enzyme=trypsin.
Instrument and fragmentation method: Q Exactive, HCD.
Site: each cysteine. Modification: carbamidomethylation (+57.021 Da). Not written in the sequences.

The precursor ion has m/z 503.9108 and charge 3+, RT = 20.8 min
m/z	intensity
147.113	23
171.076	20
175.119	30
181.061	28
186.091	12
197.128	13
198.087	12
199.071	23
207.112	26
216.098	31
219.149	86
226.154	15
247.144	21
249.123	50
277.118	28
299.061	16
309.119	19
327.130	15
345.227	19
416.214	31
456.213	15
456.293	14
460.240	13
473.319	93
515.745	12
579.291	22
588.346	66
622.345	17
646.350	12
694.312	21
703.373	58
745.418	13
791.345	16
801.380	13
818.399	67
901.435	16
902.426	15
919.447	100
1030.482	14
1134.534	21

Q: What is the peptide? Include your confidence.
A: VFESQTDDDGRIK (almost certain, 99%)

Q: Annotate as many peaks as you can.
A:
* 147.113 = y1
* 473.319 = y4
* 588.346 = y5
* 703.373 = y6
* 818.399 = y7
* 919.447 = y8
* 1134.534 = y10
* 247.144 = b2
* 456.293 = y4-NH3
* 801.380 = y7-NH3
* 901.435 = y8-H2O
* 902.426 = y8-NH3
* 1030.482 = y9-NH3
* 515.745 = y9-NH3 2+
* 219.149 = a2
* 198.087 = SQ-H2O internal
* 216.098 = SQ internal
* 249.123 = FE-CO internal
* 277.118 = FE internal